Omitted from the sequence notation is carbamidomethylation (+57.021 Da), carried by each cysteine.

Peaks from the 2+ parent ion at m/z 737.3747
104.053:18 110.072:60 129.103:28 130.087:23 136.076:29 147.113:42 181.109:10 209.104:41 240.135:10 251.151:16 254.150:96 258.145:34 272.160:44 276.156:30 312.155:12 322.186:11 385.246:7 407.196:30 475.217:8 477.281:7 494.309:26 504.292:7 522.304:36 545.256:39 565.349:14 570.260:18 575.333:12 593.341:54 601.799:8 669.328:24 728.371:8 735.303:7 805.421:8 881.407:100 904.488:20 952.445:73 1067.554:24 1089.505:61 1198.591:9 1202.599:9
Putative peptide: GTLLHAPDVYMEK - 0.99
Mods: none
Matched intensity: 98%
Cleavages seen: 9 of 12
Protein: Fructose-1,6-bisphosphatase (Pden_1876, A1B377)
Position in protein: 117-129
Species: Paracoccus denitrificans
Neutral mass: 1472.735 Da
Residues the ladder does not order: G1-L3, P7-D8
Annotated peaks:
- y1, 147.113
- y2, 276.156
- y3, 407.196
- y4, 570.260
- y5, 669.328
- y7, 881.407
- y8, 952.445
- y9, 1089.505
- y9^2+, 545.256
- y10, 1202.599
- y10^2+, 601.799
- b3, 272.160
- b4, 385.246
- b5, 522.304
- b6, 593.341
- b8, 805.421
- b9, 904.488
- b10, 1067.554
- b11, 1198.591
- y1-18, 129.103
- y1-17, 130.087
- y2-18, 258.145
- b3-18, 254.150
- b5-18, 504.292
- b6-18, 575.333
- a5, 494.309
- a6, 565.349
- prec-18^2+, 728.371
- internal-HA-28, 181.109
- internal-HA, 209.104
- internal-LH, 251.151
- internal-PDV, 312.155
- internal-LHA, 322.186
- internal-PDVY, 475.217
- internal-PDVYME, 735.303
- immonium M, 104.053
- immonium H, 110.072
- immonium Y, 136.076

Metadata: Sample from Paracoccus denitrificans PD1222. Sample conditions: strain: PD1222; material: cells; time: mid-exponential phase; extract: SDS lysate, tryptic peptides (SP3). Peptides were produced with trypsin as the protease. Measured on Q Exactive.